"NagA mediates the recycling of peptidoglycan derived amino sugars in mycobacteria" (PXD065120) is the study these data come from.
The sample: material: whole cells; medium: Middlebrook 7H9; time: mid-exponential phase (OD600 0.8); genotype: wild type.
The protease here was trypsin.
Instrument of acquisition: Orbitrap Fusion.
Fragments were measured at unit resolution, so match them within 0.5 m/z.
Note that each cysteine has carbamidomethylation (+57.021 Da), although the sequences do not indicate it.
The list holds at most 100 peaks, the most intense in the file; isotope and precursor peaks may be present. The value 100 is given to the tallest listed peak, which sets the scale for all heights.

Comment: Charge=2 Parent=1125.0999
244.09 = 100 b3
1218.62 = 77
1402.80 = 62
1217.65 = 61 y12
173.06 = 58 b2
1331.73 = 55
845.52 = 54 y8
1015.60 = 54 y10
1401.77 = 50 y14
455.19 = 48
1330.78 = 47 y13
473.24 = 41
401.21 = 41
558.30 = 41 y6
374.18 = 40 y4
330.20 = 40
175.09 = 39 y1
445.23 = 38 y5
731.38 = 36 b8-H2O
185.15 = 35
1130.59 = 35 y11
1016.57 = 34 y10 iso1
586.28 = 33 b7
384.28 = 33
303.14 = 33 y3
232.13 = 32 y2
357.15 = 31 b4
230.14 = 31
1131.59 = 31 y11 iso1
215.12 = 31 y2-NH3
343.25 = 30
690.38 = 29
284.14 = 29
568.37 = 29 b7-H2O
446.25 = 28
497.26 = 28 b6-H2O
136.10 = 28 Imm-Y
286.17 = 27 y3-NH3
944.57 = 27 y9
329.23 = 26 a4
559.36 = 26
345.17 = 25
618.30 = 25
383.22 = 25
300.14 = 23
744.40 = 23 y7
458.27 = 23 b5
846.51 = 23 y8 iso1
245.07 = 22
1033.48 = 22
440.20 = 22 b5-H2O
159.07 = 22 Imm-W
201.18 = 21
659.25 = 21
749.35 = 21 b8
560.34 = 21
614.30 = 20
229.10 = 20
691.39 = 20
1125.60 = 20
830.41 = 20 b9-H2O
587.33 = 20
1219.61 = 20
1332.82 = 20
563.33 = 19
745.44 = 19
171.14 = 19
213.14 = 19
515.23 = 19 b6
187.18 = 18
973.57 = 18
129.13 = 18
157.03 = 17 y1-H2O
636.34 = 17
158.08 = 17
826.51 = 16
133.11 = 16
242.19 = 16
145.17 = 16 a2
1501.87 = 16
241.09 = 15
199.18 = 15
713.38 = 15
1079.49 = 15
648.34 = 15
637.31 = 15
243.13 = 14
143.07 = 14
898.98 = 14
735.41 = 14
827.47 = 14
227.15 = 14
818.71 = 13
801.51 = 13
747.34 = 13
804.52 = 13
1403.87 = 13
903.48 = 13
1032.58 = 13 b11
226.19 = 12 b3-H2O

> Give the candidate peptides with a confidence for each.
TAAITGAYVALSDAVTWLAAAGR
Confidence in the match: 99%
Close rivals: none close

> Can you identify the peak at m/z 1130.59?
m/z: 1130.59 | Ion: y11 | Description: the last 11 residues (DAVTWLAAAGR), charge 1+

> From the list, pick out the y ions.
y1, y2, y3, y4, y5, y6, y7, y8, y9, y10, y11, y12, y13 and y14.